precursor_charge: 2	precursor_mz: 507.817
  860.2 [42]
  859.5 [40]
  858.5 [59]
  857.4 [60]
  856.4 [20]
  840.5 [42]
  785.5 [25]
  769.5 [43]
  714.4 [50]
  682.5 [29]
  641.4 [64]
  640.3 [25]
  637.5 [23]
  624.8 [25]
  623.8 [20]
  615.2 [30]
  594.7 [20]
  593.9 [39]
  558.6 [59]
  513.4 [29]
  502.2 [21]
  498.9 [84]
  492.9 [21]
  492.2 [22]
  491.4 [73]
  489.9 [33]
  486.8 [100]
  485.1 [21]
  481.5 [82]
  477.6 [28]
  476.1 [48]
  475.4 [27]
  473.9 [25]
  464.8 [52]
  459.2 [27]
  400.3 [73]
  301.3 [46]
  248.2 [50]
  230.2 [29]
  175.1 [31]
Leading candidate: [TMT6plex]-AVLQQAR (prob. 99%)
PTMs: a TMT 6/10/11-plex tag on the N-terminus; Share of listed intensity explained: 31%; Backbone bonds with an ion: 6 of 6; Order not fixed by the main ion series: none
Annotated peaks:
  860.2 [42] unknown
  859.5 [40] unknown
  858.5 [59] unknown
  857.4 [60] unknown
  856.4 [20] unknown
  840.5 [42] b6
  785.5 [25] unknown
  769.5 [43] b5
  714.4 [50] y6
  682.5 [29] unknown
  641.4 [64] b4
  640.3 [25] unknown
  637.5 [23] unknown
  624.8 [25] unknown
  623.8 [20] unknown
  615.2 [30] y5
  594.7 [20] unknown
  593.9 [39] unknown
  558.6 [59] unknown
  513.4 [29] b3
  502.2 [21] y4
  498.9 [84] parent-H2O 2+
  492.9 [21] unknown
  492.2 [22] unknown
  491.4 [73] unknown
  489.9 [33] unknown
  486.8 [100] unknown
  485.1 [21] unknown
  481.5 [82] unknown
  477.6 [28] unknown
  476.1 [48] unknown
  475.4 [27] unknown
  473.9 [25] unknown
  464.8 [52] unknown
  459.2 [27] unknown
  400.3 [73] b2
  301.3 [46] b1
  248.2 [50] unknown
  230.2 [29] unknown
  175.1 [31] y1

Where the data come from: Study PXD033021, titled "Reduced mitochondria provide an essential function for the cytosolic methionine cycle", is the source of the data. Material from Paratrimastix pyriformis was analysed. Sample conditions: material: cells; tmt channels: differential centrifugation subcellular fractions (LOPIT). The proteins had been digested by trypsin. Spectra from Orbitrap Fusion, fragmentation method CID. Fragments were measured at unit resolution, so match them within 0.5 m/z.